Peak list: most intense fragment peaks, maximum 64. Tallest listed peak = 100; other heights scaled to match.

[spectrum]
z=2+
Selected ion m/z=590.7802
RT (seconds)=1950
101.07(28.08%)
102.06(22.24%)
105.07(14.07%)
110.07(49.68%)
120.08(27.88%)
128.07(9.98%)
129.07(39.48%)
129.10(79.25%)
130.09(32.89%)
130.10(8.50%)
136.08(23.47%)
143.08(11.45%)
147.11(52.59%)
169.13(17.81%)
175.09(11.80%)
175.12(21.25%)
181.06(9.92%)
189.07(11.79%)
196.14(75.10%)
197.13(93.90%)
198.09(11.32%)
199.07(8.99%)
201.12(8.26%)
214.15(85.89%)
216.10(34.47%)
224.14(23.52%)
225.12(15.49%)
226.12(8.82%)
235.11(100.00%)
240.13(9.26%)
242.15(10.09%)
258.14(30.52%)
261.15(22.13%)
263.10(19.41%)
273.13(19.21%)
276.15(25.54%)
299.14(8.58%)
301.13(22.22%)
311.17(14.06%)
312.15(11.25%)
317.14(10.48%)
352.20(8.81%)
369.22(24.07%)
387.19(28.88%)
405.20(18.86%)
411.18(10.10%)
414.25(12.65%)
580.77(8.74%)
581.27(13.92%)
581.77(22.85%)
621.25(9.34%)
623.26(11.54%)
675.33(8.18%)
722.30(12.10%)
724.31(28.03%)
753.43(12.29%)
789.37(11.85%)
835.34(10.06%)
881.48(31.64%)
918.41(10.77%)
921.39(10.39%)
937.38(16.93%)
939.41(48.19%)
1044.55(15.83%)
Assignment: QISQTW(+31.99)EEK - fairly high, 90%
PTMs: dioxidation on W6
Elemental formula: C50H77N13O20
Precursor mass error: +4.3 ppm
Explained intensity: 41%
Backbone bonds with an ion: 6 of 8
Precursor neutral mass: 1179.546 Da
Identified fragments:
a2	214.15
y1-H2O	129.10
y1	147.11
y7	939.41
y1-NH3	130.09
y2-H2O	258.14
y3-H2O	387.19
a1	101.07
y5	724.31
y2	276.15
b2-H2O	224.14
parent-H2O²⁺	581.77
imm. E	102.06
y3	405.20
b2-NH3	225.12
b3-H2O	311.17
y4	623.26
b3-NH3	312.15
int(SQT)	317.14
y7-H2O	921.39
b2	242.15
y6-NH3	835.34
int(SQT-H2O)	299.14

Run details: Taxon: Drosophila melanogaster. The proteins had been digested by trypsin. Instrument and fragmentation method: Q Exactive, HCD.